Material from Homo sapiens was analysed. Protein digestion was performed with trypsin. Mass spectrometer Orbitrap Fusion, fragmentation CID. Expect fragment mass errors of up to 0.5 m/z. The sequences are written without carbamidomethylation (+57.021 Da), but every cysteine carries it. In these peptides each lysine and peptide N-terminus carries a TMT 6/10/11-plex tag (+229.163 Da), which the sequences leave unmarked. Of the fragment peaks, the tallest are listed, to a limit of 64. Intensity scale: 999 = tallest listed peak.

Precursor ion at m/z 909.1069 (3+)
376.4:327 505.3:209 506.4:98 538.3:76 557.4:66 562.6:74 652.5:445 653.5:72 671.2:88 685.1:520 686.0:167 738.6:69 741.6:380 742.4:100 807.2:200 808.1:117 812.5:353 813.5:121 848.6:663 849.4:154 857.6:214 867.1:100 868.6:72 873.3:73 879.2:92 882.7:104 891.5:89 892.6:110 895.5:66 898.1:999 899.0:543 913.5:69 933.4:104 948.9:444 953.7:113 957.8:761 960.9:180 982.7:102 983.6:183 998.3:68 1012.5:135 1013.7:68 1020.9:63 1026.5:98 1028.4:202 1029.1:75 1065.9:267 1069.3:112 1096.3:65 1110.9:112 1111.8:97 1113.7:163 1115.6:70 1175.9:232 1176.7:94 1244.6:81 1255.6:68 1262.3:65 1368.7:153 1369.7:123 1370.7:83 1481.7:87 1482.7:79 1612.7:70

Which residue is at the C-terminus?
Lysine (K).

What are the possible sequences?
1) WSCTDFDNILMTVTCFEK	near certain, 99%

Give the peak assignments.
898.1 is b13-H2O²⁺, 957.8 is b14²⁺, 848.6 is b12-H2O²⁺, 685.1 is b9²⁺, 652.5 is y3, 741.6 is b10²⁺, 812.5 is y4, 376.4 is y1, 1175.9 is b17²⁺, 857.6 is b12²⁺, 505.3 is y2, 807.2 is b11²⁺, 1113.7 is y7, 1368.7 is b9, 1012.5 is y6, 1369.7 is b9+i, 813.5 is y4+i, 1110.9 is b16²⁺, 1026.5 is b6, 1481.7 is b10, 1244.6 is y8, 1482.7 is b10+i, 653.5 is y3+i, 1612.7 is b11, 913.5 is y5, 1013.7 is y6+i, 1255.6 is b8, 557.4 is y7²⁺, 895.5 is y5-H2O